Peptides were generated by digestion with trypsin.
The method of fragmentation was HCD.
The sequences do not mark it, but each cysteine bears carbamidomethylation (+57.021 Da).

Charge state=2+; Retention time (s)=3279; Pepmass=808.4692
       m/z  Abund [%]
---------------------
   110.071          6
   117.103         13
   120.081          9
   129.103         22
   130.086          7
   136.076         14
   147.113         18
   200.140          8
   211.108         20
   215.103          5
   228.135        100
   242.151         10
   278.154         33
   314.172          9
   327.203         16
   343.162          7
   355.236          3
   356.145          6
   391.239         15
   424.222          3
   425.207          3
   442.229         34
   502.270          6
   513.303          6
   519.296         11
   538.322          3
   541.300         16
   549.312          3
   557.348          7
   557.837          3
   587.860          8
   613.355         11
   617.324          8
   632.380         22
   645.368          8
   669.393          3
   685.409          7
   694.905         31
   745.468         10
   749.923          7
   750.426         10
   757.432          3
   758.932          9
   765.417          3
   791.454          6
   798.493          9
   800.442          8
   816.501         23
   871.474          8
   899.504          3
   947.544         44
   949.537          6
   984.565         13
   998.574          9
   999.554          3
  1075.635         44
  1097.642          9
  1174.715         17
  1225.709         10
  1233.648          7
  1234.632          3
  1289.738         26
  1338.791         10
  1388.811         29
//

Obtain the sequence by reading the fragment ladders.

In neutral form, the 2+ precursor at m/z 808.4692 has a mass of 1614.924 Da.

Take water plus a proton (19.018) as the start and read the y series from the C-terminus:
y1 147.113: +128.095 = K
y2 278.154: +131.041 = M
y3 391.239: +113.085 = L/I
y4 519.296: +128.057 = Q
y5 632.380: +113.084 = L/I
y6 745.468: +113.088 = L/I
y7 816.501: +71.033 = A
y8 947.544: +131.043 = M
y9 1075.635: +128.091 = K
y10 1174.715: +99.080 = V
y11 1289.738: +115.023 = D
y12 1388.811: +99.073 = V
The last y ion falls 227.12 short of MH+, which corresponds to tentatively A + R, or L/I + N, or Q + V, order unknown

Series: b; read from: N-terminus; start: a proton (1.007):
b2 228.135: +227.128 = tentatively A + R, or L/I + N, or Q + V, order unknown
b3 327.203: +99.068 = V
b4 442.229: +115.026 = D
b5 541.300: +99.071 = V
b6 669.393: +128.093 = K
b7 800.442: +131.049 = M
b8 871.474: +71.032 = A
b9 984.565: +113.091 = L/I
b10 1097.642: +113.077 = L/I
b11 1225.709: +128.067 = Q
b12 1338.791: +113.082 = L/I
Taking water and the last b ion from MH+ leaves 259.13 = tentatively K + M, order unknown

Result: <227.128>VDVKMALLQLMK, incomplete where a mass is shown. Read L as L or I.

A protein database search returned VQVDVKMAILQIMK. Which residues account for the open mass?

227.128 = VQ (calculated 227.127)
Its calculated mass is 1614.920 Da, and the precursor gives 1614.924.

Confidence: confident, 99%
Fragment assignments:
ion	m/z
y(1)	147.113
y(2)	278.154
y(3)	391.239
y(4)	519.296
y(5)	632.380
y(6)	745.468
y(7)	816.501
y(8)	947.544
y(9)	1075.635
y(9)^2+	538.322
y(10)	1174.715
y(10)^2+	587.860
y(11)	1289.738
y(11)^2+	645.368
y(12)	1388.811
y(12)^2+	694.905
y(13)^2+	758.932
b(2)	228.135
b(3)	327.203
b(4)	442.229
b(5)	541.300
b(6)	669.393
b(7)	800.442
b(8)	871.474
b(9)	984.565
b(10)	1097.642
b(11)	1225.709
b(11)^2+	613.355
b(12)	1338.791
y(1)-18	129.103
y(1)-17	130.086
y(4)-17	502.270
y(13)-18^2+	749.923
y(13)-17^2+	750.426
b(2)-17	211.108
b(4)-18	424.222
b(4)-17	425.207
a(2)	200.140
a(5)	513.303
internal-VD	215.103
internal-LQ	242.151
internal-VDV	314.172
internal-QVD	343.162
internal-ILQ	355.236